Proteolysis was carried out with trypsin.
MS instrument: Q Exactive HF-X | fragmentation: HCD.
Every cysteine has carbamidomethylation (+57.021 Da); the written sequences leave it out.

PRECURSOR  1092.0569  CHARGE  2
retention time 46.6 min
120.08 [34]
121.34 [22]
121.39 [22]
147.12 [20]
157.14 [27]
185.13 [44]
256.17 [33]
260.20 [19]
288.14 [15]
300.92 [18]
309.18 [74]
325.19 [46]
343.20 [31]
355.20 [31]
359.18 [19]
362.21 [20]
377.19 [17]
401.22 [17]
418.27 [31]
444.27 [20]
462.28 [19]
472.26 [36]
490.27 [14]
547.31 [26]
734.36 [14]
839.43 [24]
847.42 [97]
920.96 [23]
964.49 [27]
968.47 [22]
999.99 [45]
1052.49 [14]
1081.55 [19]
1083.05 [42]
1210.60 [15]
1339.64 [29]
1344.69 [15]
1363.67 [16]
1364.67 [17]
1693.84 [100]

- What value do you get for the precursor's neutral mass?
  Taking the proton mass 1.00728 off the m/z and then multiplying by 2 gives 2182.099 Da.

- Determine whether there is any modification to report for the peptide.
  Negative.

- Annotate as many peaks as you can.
  y1 147.12, y2 260.20, y4 418.27, y5 547.31, y7 839.43, y8 968.47, y9 1081.55, y10 1210.60, y11 1339.64, y14 1693.84, y14²⁺ 847.42, y15²⁺ 920.96, y16²⁺ 964.49, y17²⁺ 999.99, b2 185.13, b3 256.17, b4 343.20, b5 490.27, b12 1344.69, b4-H2O 325.19, b5-H2O 472.26, a2 157.14, a5 462.28, p-H2O²⁺ 1083.05, int. PEK 355.20, imm(F) 120.08

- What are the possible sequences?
  AIASFPEKEEIEYEEGTIK
Confidence: 99%

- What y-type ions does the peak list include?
  y1, y2, y4, y5, y7, y8, y9, y10, y11, y14, y15, y16 and y17.

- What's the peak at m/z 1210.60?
  The ion y10 gives the peak at m/z 1210.60; it corresponds to the last 10 residues (EIEYEEGTIK), charge 1+.

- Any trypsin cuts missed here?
  1, after K8.

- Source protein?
  GTPase Der (der, A0A1D2JX04, Brochothrix thermosphacta), residues 159 to 177.